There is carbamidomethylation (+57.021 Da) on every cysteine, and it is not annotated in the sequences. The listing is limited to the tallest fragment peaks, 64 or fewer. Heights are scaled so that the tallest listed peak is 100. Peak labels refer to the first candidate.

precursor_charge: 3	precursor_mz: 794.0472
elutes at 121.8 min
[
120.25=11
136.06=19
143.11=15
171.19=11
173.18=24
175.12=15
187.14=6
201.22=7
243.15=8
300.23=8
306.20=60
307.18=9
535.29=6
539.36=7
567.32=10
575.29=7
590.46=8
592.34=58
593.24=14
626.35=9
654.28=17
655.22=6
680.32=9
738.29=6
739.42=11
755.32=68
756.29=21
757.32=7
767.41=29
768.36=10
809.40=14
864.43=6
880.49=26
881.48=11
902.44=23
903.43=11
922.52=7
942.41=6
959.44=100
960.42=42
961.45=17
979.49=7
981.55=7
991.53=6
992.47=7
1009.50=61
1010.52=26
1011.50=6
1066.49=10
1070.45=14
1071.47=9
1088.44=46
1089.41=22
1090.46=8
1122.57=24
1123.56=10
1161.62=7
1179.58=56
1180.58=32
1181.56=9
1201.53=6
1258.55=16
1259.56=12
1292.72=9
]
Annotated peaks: 136.06 Y immonium, 173.18 a2, 175.12 y1, 201.22 b2, 306.20 y2, 535.29 y4, 575.29 y5-NH3, 590.46 b11++, 592.34 y5, 593.24 y5 M+1, 654.28 b6, 655.22 b6 M+1, 738.29 y6-NH3, 739.42 a7, 755.32 y6, 756.29 y6 M+1, 767.41 b7, 768.36 b7 M+1, 864.43 y15++, 880.49 b8, 881.48 b8 M+1, 902.44 y7, 903.43 y7 M+1, 942.41 y8-NH3, 959.44 y8, 960.42 y8 M+1, 981.55 a9, 991.53 b9-H2O, 992.47 b9-NH3, 1009.50 b9, 1010.52 b9 M+1, 1070.45 y9-H2O, 1088.44 y9, 1089.41 y9 M+1, 1122.57 b10, 1123.56 b10 M+1, 1161.62 b11-H2O, 1179.58 b11, 1180.58 b11 M+1, 1201.53 y10, 1258.55 y11, 1259.56 y11 M+1, 1292.72 b12
Ranking:
- SIDSNHLLEIGLEGFYGNDMR, 99%
PTMs: none
Elemental formula: C103H158N28O35S
Calculated monoisotopic mass: 2379.1165 Da
Precursor error: +1.4 ppm
Matched intensity: 83%
Bond coverage: 15 of 20
Observed mass: 2379.120 Da

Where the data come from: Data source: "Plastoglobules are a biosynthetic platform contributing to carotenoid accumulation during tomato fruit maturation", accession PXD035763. Sampled organism(s): Solanum lycopersicum. Peptides were generated by digestion with trypsin. What were the spectra measured on? Orbitrap Exploris 480. Low-resolution MS/MS; allow 0.5 m/z on fragment masses.